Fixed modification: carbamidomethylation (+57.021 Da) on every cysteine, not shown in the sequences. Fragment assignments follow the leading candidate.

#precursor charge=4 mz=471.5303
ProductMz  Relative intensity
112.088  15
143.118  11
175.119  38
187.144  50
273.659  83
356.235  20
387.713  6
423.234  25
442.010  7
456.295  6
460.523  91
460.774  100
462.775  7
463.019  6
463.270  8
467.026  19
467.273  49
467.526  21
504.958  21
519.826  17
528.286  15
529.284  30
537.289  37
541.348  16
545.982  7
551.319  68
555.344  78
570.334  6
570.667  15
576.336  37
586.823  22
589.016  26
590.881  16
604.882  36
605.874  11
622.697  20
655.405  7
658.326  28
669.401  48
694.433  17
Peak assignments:
- y1 +R, 175.12
- y4^2+ +SQR, 273.66
- y6^2+ +VE, 387.71
- y7^2+ +A, 423.23
- y9^2+ +EV, 537.29
- y10^2+ +V, 586.82
- y13^3+ +LAR, 504.96
- b6^2+, 356.24
- b9^2+ +VEV, 519.83
- b10^2+ +A, 555.34
- b11^2+ +V, 604.88
- b12^2+ +E, 669.40
- b15^3+ +SQR, 570.33
- y4-NH3, 529.28
- y5-NH3, 658.33
- y9-H2O^2+, 528.29
- b6-NH3, 694.43
- a2, 187.14
- precursor-H2O^4+, 467.03
- precursor-NH3^4+, 467.27
- R-NH3 immonium, 112.09
- precursor-NH3^4+ M+1, 467.53
Assignment: TIRLARVEVAVESQRR
How sure: confident
Molecular formula: C79H143N29O24; Error: +3.2 ppm; Backbone bonds with an ion: 8 of 15; Residues whose order the peaks leave open: T1-R3, L4-R6, E8-V9, S13-R15

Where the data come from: Organism(s): Homo sapiens. Enzyme used for proteolysis: trypsin. The experiment used HCD for fragmentation.